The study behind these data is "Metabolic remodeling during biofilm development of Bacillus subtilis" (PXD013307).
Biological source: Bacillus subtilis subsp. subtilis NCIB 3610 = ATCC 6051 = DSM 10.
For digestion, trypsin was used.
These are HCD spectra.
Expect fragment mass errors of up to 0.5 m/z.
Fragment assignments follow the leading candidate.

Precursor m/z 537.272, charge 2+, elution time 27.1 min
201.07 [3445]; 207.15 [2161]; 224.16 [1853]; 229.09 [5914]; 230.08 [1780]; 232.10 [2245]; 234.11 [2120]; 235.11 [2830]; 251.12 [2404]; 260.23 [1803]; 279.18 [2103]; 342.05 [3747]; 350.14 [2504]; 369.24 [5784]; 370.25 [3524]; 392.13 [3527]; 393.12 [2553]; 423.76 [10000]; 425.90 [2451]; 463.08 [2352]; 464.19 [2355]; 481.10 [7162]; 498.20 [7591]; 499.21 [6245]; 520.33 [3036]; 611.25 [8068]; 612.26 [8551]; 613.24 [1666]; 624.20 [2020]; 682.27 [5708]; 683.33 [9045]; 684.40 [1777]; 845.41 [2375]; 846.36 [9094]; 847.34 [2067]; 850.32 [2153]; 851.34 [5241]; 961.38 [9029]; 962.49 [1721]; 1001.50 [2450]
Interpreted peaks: 201.07 [a2] | 229.09 [b2] | 232.10 [y2] | 369.24 [y3] | 392.13 [b3] | 463.08 [b4] | 498.20 [y4] | 611.25 [y5] | 682.27 [y6] | 845.41 [y7]
Proposed peptide: IDYAIEHGR
Certainty: 99%
Mods: none
Elemental formula: C47H72N14O15
Monoisotopic mass: 1072.5302 Da
Bonds covered: 6 of 8
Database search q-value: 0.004
Protein match: Isocitrate dehydrogenase [NADP] (icd, P39126)
Location: 205-213
Organism: Bacillus subtilis
Measured neutral mass: 1072.529 Da
Specificity: one end was not made by the enzyme